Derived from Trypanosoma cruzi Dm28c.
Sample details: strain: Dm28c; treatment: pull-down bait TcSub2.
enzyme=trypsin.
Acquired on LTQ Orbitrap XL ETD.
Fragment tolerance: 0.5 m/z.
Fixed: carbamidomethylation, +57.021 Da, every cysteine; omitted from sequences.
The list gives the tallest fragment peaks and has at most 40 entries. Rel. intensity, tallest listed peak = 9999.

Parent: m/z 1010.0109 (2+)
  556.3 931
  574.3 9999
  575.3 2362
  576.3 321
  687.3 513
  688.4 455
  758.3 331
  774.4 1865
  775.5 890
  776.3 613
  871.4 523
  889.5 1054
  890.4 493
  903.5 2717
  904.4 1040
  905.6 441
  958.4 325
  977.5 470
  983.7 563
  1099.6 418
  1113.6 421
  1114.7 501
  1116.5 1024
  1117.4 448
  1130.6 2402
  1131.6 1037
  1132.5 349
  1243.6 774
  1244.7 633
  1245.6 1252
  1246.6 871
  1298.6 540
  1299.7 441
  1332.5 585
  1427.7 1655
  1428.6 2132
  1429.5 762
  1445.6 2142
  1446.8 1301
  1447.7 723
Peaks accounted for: y6 574.3, y7 687.3, y8 774.4, y9 903.5, y11 1130.6, y12 1243.6, b7 776.3, b8 889.5, b10 1116.5, b11 1245.6, b12 1332.5, b13 1445.6, y6-H2O 556.3, y11-NH3 1113.6, b7-H2O 758.3, b8-H2O 871.4, b10-NH3 1099.6, b13-H2O 1427.7, b13-NH3 1428.6, y6 iso1 575.3, y8 iso1 775.5, b8 iso1 890.4, y9 iso1 904.4, b10 iso1 1117.4, y11 iso1 1131.6, y12 iso1 1244.7, b11 iso1 1246.6, b13-NH3 iso1 1429.5
Call: GMMLDDLLQVESIPGSVSK [90%]
Chemical formula: C86H147N21O30S2 | Precursor mass error: +0.4 ppm | Intensity explained: 86% | Bonds covered: 6 of 18 | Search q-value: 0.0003 | Residues the ladder does not order: G1-L7, Q9-V10, P14-K19